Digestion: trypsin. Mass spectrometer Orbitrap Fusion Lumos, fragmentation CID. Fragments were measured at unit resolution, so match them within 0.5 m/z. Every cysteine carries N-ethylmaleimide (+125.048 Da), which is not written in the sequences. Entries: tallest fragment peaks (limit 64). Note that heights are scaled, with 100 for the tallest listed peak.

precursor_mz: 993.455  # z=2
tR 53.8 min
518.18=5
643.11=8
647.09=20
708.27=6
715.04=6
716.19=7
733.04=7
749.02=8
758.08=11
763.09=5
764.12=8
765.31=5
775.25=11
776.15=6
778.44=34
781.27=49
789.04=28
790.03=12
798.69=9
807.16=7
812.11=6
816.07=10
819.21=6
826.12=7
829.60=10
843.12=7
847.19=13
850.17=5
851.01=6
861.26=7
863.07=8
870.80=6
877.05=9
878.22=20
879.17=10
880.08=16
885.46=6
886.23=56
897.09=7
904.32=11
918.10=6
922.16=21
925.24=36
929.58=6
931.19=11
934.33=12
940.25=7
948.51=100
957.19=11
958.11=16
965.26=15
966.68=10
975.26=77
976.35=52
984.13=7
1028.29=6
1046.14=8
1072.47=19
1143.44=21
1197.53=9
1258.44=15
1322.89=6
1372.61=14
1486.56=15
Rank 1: LNGSQNNDAFFMENGTVK, 99%
PTMs: none
Molecular formula: C84H128N24O30S
Monoisotopic mass: 1984.8949 Da
Intensity explained: 21%
Bond coverage: 10 of 17
Neutral mass: 1984.895 Da
Stretches of unproven order: L1-N2, G3-Q5, N14-K18
Matched peaks: 518.18: y5; 647.09: y6; 778.44: y7; 826.12: b8-NH3; 843.12: b8; 880.08: y16++; 925.24: y8; 1072.47: y9; 1143.44: y10; 1258.44: y11; 1372.61: y12; 1486.56: y13